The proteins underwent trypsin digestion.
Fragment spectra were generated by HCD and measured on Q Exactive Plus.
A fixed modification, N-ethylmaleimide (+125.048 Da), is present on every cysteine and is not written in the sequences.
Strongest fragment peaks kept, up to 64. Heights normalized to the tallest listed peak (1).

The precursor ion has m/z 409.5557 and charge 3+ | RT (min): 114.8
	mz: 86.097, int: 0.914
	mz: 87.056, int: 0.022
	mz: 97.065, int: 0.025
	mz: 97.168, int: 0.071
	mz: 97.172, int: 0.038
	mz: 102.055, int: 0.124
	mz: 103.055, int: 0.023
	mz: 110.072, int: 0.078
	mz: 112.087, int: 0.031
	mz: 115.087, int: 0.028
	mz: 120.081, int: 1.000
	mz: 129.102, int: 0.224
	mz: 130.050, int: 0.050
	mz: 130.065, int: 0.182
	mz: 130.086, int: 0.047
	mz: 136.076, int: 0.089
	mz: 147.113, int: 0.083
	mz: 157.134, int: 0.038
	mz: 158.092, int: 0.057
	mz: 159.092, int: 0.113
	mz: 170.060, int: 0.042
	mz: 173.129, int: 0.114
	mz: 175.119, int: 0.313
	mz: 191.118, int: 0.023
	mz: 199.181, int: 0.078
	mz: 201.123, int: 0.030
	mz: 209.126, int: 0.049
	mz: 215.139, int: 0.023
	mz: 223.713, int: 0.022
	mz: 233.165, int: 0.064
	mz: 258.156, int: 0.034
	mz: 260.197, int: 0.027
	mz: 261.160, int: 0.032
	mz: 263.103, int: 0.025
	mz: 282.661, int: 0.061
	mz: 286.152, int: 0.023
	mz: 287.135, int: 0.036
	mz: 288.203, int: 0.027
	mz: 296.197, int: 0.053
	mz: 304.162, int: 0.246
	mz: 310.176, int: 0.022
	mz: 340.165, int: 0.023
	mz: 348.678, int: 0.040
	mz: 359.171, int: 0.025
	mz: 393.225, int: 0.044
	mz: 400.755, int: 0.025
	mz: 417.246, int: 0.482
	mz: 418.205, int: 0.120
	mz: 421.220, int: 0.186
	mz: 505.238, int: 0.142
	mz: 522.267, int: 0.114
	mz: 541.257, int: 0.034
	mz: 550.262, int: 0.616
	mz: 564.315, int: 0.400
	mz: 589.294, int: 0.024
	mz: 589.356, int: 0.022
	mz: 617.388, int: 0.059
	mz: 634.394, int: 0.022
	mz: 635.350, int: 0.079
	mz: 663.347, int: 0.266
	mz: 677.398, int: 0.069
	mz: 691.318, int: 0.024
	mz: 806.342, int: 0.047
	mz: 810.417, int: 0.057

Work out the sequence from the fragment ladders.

In neutral form, the 3+ precursor at m/z 409.5557 has a mass of 1225.645 Da.

Reading from the C-terminal end, the y series starts at water plus a proton (19.018):
y1 175.119: +156.101 = R
y2 304.162: +129.043 = E
y3 417.246: +113.084 = L/I
y4 564.315: +147.069 = F
y5 677.398: +113.083 = L/I
Subtracting the last y ion from MH+: 549.25 = an unresolved gap

b series (read from the N-terminus; start 1.007, a proton):
b2 258.156: +257.149 = a gap that fits E + K, or R + T (order open)
b3 421.220: +163.064 = Y
b4 550.262: +129.042 = E
b5 663.347: +113.085 = L/I
b6 810.417: +147.070 = F
Gap between the last b ion and the whole peptide (MH+, less water): 398.22 = an unresolved gap

From these steps alone: [257.149 Da]YELFLER. L = Leu or Ile.

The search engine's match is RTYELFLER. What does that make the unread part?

RT weighs 257.149, for the gap of 257.149.
The whole peptide comes to 1225.646 Da, against 1225.645 measured.

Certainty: 99%
Peaks accounted for: Imm-L/I (86.097) | Imm-E (102.055) | Imm-R-NH3 (112.087) | Imm-F (120.081) | Imm-Y (136.076) | y1-NH3 (158.092) | y1 (175.119) | y3++ (209.126) | internal LF-CO (233.165) | b2 (258.156) | internal LF (261.160) | y4++ (282.661) | y2-H2O (286.152) | y2-NH3 (287.135) | y2 (304.162) | a3 (393.225) | y3 (417.246) | b3 (421.220) | a4 (522.267) | b4 (550.262) | y4 (564.315) | a5 (635.350) | b5 (663.347) | y5 (677.398) | b6 (810.417)
Probably co-isolated: FKFDWSNER (3+, m/z 410.20): y3 (418.205) | y4 (505.238) | y5 (691.318) | y6 (806.342)